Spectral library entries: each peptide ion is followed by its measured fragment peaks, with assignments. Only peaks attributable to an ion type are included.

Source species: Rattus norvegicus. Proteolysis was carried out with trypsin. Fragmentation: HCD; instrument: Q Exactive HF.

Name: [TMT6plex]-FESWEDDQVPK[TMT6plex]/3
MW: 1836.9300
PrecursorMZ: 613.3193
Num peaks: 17
101.0715 6 Imm-Q
102.0555 11 Imm-E
120.0814 10 Imm-F
159.0917 8 Imm-W
169.1337 6 internal-VP-CO
197.1289 5 internal-VP
230.1709 27 tag ion
231.0615 7 internal-DD
237.1684 15 y2^2
376.2763 31 y1
473.3298 100 y2
506.2780 8 b2
593.3134 15 b3
908.4377 14 b5
1023.4564 8 b6
1138.5023 9 b7
1266.5547 8 b8
Probability correct: 0.99

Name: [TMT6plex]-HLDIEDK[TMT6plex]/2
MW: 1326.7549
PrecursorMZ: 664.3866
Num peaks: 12
110.0713 34 Imm-H
230.1705 100 tag ion
367.2294 29 b1
376.2752 56 y1
480.3128 19 b2
491.3068 20 y2
595.3427 38 b3
655.8649 70 precursor-NH3^2
733.4263 33 y4
848.4558 22 y5
952.4947 19 b6
961.5544 33 y6
Probability correct: 0.98

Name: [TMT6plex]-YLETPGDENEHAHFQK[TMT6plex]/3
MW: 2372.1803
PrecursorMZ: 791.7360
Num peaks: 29
110.0717 85 Imm-H
209.1037 14 internal-HA
230.1702 53 tag ion
376.2763 40 y1
393.2329 25 b1
394.7351 25 y4^2
430.2526 13 y5^2
498.7838 31 y6^2
504.3357 50 y2
506.3227 12 b2
635.3612 36 b3
651.4052 94 y3
684.8491 21 y9^2
736.4105 52 b4
757.8535 47 b11^2
785.7329 21 precursor-H2O^3
786.0605 38 precursor-NH3^3
788.4635 100 y4
793.3625 40 b12^2
819.3977 25 y12^2
859.4978 49 y5
861.8994 21 b13^2
869.9177 17 y13^2
935.4349 15 b14^2
996.5573 11 y6
1005.5083 32 b7
1134.5623 13 b8
1248.6042 13 b9
1377.6426 42 b10
Probability correct: 0.99

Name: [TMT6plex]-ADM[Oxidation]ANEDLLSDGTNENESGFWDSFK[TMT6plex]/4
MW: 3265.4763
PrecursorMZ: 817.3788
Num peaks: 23
120.0812 56 Imm-F
159.0919 66 Imm-W
201.1233 13 internal-LS
230.1706 22 tag ion
244.0928 17 internal-NE
302.1142 9 internal-WD
376.2760 100 y1
523.3450 52 y2
563.2708 22 b3
610.3775 84 y3
634.3064 22 b4
707.3922 10 y4-H2O
725.4046 92 y4
748.3495 17 b5
877.3843 9 b6
911.4859 45 y5
928.4218 12 b7-CH4SO
992.4184 91 b7
1041.5161 10 y6-NH3
1105.5057 49 b8
1115.5770 16 y7
1202.6121 20 y8
1218.5914 24 b9
Probability correct: 0.99

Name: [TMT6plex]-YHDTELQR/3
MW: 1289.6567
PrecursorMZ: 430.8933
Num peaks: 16
101.0715 15 Imm-Q
110.0718 100 Imm-H
158.0919 9 y1-NH3
175.1193 39 y1
230.1707 30 tag ion
265.6501 17 b2^2
303.1772 9 y2
323.1642 21 b3^2
365.2394 7 a1
393.2342 22 b1
416.2647 17 y3
424.8907 7 precursor-H2O^3
530.2944 13 b2
545.3008 23 y4
646.3521 16 y5
761.3744 7 y6
Probability correct: 0.99

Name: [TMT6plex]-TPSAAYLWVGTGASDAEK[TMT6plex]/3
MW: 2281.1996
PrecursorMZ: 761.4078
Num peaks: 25
136.0759 35 Imm-Y
159.0774 5 internal-SA
159.0918 100 Imm-W
230.1703 17 tag ion
300.1706 5 internal-LW
331.2180 10 b1
376.2759 34 y1
505.3184 23 y2
576.3557 35 y3
586.3434 8 b4
657.3778 44 b5
674.3583 5 y4-NH3
691.3849 20 y4
778.4142 36 y5
792.4424 4 a6
820.4416 65 b6
849.4553 12 y6
906.4739 25 y7
933.5250 93 b7
1007.5264 8 y8
1046.5292 13 y9-H2O
1064.5438 41 y9
1119.6106 13 b8
1145.5994 4 y10-H2O
1163.6125 9 y10
Probability correct: 0.99